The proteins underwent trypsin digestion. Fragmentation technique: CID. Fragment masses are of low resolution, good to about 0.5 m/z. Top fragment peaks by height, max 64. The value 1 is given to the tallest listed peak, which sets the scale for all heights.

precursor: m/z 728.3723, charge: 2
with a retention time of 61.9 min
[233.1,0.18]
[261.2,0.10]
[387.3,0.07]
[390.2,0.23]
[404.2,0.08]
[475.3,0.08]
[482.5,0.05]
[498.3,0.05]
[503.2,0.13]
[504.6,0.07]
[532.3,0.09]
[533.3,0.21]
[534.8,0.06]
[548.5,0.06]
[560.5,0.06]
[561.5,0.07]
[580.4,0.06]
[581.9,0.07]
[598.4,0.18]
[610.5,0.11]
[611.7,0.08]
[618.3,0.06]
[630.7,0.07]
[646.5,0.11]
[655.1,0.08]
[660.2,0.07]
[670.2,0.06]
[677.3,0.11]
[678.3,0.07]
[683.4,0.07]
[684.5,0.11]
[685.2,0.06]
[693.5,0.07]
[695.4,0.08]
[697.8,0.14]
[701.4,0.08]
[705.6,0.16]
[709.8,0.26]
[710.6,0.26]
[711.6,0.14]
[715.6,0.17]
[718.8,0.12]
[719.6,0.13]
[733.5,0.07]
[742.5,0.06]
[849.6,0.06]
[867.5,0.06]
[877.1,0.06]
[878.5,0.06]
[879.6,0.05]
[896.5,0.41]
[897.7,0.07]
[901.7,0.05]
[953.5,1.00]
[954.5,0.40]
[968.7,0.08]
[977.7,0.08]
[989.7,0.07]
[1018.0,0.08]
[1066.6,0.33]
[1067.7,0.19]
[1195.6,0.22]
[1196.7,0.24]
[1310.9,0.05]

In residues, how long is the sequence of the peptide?
Length: 12 residues.

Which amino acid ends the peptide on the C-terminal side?
K, lysine.

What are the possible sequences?
FLELGYSIEQEK, firm, 99%

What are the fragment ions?
233.1 is a(2), 261.2 is b(2), 387.3 is y(3)-NH3, 390.2 is b(3), 404.2 is y(3), 475.3 is a(4), 503.2 is b(4), 532.3 is a(5), 533.3 is y(4), 560.5 is b(5), 598.4 is y(10)++, 646.5 is y(5), 655.1 is y(11)++, 695.4 is a(6), 719.6 is parent-H2O++, 733.5 is y(6), 878.5 is y(7)-H2O, 896.5 is y(7), 897.7 is y(7) M+1, 953.5 is y(8), 954.5 is y(8) M+1, 1066.6 is y(9), 1067.7 is y(9) M+1, 1195.6 is y(10)

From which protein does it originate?
Methylmalonyl-CoA epimerase (SAMN02745229_01332, A0A1M5XUR3, Butyrivibrio fibrisolvens), residues 23 to 34.